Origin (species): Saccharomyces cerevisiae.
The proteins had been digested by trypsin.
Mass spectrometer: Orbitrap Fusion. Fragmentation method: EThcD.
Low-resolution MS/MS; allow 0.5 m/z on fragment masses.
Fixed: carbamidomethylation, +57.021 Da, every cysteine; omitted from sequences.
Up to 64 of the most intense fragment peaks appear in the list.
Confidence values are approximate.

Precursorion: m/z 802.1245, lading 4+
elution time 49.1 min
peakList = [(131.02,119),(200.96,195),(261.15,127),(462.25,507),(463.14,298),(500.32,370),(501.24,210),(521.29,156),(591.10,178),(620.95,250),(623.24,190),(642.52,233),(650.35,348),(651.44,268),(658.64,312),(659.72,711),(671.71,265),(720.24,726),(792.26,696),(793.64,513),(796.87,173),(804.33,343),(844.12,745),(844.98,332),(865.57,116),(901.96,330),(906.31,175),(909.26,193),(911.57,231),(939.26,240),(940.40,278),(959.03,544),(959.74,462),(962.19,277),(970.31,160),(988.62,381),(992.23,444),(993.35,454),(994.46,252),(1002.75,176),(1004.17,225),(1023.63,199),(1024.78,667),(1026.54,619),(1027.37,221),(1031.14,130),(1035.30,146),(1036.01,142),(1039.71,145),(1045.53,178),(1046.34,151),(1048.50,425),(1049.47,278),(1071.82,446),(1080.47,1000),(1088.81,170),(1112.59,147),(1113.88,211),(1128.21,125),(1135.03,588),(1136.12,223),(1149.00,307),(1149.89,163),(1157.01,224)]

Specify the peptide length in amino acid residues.
Residues: 26.

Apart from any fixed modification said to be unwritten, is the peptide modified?
None to report.

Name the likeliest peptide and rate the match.
LLYVNPPPHLEDDTPYTREECEEFNK
Match probability: 99%
Alternative assignments: none

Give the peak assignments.
131.02 [c1 or z1], 261.15 [y2], 521.29 [z4], 650.35 [z5], 844.12 [z13^2], 909.26 [y14^2], 911.57 [c8], 939.26 [z7], 959.03 [z15^2], 992.23 [c17^2], 1023.63 [z16^2], 1048.50 [c9], 1135.03 [c19^2]

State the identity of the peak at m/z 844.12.
The signal at m/z 844.12 corresponds to z13^2, namely the last 13 residues (TPYTREECEEFNK), charge 2+.

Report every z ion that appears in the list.
z4, z5, z7, z13, z15 and z16.

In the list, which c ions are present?
c8, c9, c17 and c19.

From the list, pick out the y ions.
y2 and y14.